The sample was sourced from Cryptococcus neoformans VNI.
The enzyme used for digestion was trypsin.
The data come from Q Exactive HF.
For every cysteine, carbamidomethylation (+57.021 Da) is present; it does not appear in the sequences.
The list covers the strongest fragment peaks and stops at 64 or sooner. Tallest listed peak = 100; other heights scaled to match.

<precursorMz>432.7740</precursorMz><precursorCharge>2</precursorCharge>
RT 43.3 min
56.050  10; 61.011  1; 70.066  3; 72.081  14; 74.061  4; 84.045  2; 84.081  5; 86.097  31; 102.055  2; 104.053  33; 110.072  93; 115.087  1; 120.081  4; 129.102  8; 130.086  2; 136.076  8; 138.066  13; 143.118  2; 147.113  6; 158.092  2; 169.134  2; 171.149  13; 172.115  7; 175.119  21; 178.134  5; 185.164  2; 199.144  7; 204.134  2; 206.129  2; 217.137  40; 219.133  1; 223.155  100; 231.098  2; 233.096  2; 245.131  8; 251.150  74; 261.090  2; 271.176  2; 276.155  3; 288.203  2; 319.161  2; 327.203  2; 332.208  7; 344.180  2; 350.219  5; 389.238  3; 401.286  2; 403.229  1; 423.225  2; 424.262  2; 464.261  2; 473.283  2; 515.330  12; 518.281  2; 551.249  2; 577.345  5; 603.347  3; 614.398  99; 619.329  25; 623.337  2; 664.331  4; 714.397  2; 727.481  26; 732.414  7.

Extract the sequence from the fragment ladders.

Precursor at m/z 432.7740 and 2+, hence neutral mass 863.533 Da.

The y series goes from the C-terminus, and its starting value is water plus a proton (19.018):
y1 175.119: +156.101 = R
y2 288.203: +113.084 = L/I
y3 401.286: +113.083 = L/I
y4 515.330: +114.044 = N
y5 614.398: +99.068 = V
y6 727.481: +113.083 = L/I
MH+ exceeds the last y ion by 137.06, corresponding to H

b-ion ladder, read starting at the N-terminus, from a single proton (1.007):
b2 251.150: +250.143 = a gap that fits H + L/I (order open)
b3 350.219: +99.069 = V
b4 464.261: +114.042 = N
b5 577.345: +113.084 = L/I
Remainder from the last b ion to MH+ minus water: 269.19 = a gap that fits L/I + R (order open)

Spectrum assigned to HIVNLIR (calc. 863.534 Da). The steps do not tell L from I, so the letters chosen there are not shown by the ladders.

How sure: 99%
Fragment assignments: imm(V) at 72.081, imm(L/I) at 86.097, imm(H) at 110.072, y1-NH3 at 158.092, y1 at 175.119, a2 at 223.155, b2 at 251.150, y2-NH3 at 271.176, y2 at 288.203, IVN internal at 327.203, b3-H2O at 332.208, b3 at 350.219, y3 at 401.286, parent-NH3^2+ at 424.262, b4 at 464.261, y4 at 515.330, b5 at 577.345, y5 at 614.398, y6 at 727.481